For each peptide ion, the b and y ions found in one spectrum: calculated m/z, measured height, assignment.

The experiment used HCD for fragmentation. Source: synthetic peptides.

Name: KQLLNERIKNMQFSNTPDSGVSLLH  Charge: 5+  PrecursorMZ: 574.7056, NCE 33
156.077=1000 (y(1))|235.142=18 (y(4)^2)|257.161=24 (b(2))|269.161=296 (y(2))|
284.676=31 (y(5)^2)|313.187=6 (y(6)^2)|356.703=16 (y(7)^2)|370.245=26 (b(3))|
382.245=65 (y(3))|441.761=11 (b(7)^2)|456.931=4 (b(11)^3)|462.743=94 (y(9)^2)|
469.277=439 (y(4))|483.329=12 (b(4))|498.303=15 (b(8)^2)|499.617=10 (b(12)^3)|
513.267=11 (y(10)^2)|548.640=20 (b(13)^3)|562.351=12 (b(9)^2)|568.345=68 (y(5))|
577.651=18 (b(14)^3)|615.665=70 (b(15)^3)|619.372=14 (b(10)^2)|625.367=88 (y(6))|
649.347=51 (b(16)^3)|684.893=16 (b(11)^2)|712.399=75 (y(7))|715.369=8 (y(19)^3)|
720.041=12 (b(18)^3)|748.922=36 (b(12)^2)|822.456=28 (b(13)^2)|827.426=46 (y(8))|
865.972=21 (b(14)^2)|922.994=36 (b(15)^2)|924.479=30 (y(9))|973.517=32 (b(16)^2)

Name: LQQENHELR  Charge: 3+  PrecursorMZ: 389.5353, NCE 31
175.119=670 (y(1))|242.150=209 (b(2))|277.656=483 (y(4)^2)|288.203=753 (y(2))|
334.677=312 (y(5)^2)|370.208=25 (b(3))|399.199=79 (y(6)^2)|417.246=1000 (y(3))|
463.228=100 (y(7)^2)|527.257=27 (y(8)^2)|554.305=683 (y(4))|668.347=592 (y(5))|
797.390=502 (y(6))|925.449=23 (y(7))

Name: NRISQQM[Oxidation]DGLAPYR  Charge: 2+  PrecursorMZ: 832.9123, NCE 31
175.119=170 (y(1))|271.151=75 (b(2))|435.235=199 (y(3))|506.272=71 (y(4))|
523.738=17 (b(9)^2)|599.326=16 (b(5))|676.378=1000 (y(6))|727.385=17 (b(6))|
791.405=58 (y(7))|989.447=355 (b(8))|1066.499=23 (y(9))|1159.552=17 (b(10))|
1230.590=118 (b(11))|1281.589=49 (y(11))|1394.673=19 (y(12))|1490.706=17 (b(13))

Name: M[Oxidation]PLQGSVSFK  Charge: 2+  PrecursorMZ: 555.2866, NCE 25
147.113=283 (y(1))|245.095=452 (b(2))|294.181=256 (y(2))|358.180=479 (b(3))|
376.701=17 (y(7)^2)|381.213=306 (y(3))|433.243=161 (y(8)^2)|480.282=134 (y(4))|
481.769=500 (y(9)^2)|486.238=283 (b(4))|543.260=15 (b(5))|567.314=144 (y(5))|
624.335=996 (y(6))|630.292=16 (b(6))|729.360=54 (b(7))|752.394=1000 (y(7))|
816.392=76 (b(8))|865.478=640 (y(8))|962.531=448 (y(9))

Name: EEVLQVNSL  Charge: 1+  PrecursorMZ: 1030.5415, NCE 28
259.092=302 (b(2))|358.161=1000 (b(3))|471.245=389 (b(4))|599.304=650 (b(5))|
698.372=633 (b(6))